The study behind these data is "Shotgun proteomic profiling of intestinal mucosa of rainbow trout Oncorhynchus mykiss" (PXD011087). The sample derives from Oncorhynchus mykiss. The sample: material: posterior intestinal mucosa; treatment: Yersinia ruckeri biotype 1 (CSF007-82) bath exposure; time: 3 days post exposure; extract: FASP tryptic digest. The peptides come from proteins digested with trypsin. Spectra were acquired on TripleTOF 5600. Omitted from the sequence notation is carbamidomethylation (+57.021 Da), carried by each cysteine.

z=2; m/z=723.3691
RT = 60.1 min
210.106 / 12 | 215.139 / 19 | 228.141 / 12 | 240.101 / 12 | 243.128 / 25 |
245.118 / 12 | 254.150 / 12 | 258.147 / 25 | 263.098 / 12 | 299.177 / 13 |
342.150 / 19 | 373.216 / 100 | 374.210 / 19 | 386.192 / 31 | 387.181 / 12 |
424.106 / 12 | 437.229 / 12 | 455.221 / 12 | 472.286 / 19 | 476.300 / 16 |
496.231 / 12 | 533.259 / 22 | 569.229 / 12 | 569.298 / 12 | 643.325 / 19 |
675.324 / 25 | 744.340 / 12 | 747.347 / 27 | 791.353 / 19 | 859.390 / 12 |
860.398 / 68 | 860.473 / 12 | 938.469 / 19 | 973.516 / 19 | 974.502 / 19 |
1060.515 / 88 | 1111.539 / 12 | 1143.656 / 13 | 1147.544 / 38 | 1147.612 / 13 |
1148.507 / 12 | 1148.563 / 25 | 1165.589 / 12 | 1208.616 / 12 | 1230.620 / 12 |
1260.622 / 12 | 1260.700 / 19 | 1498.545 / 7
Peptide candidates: {"ANISSILCDVPEK": "90%"}
Modifications: only the fixed ones
Molecular formula: C61H104N16O22S
Theoretical neutral mass: 1444.7232 Da
Mass error: +0.3 ppm
Neutral mass: 1444.724 Da
Annotation: y(2)-H2O at 258.147, b(3) at 299.177, y(3) at 373.216, y(4) at 472.286, b(6)-NH3 at 569.298, y(6) at 747.347, y(8) at 973.516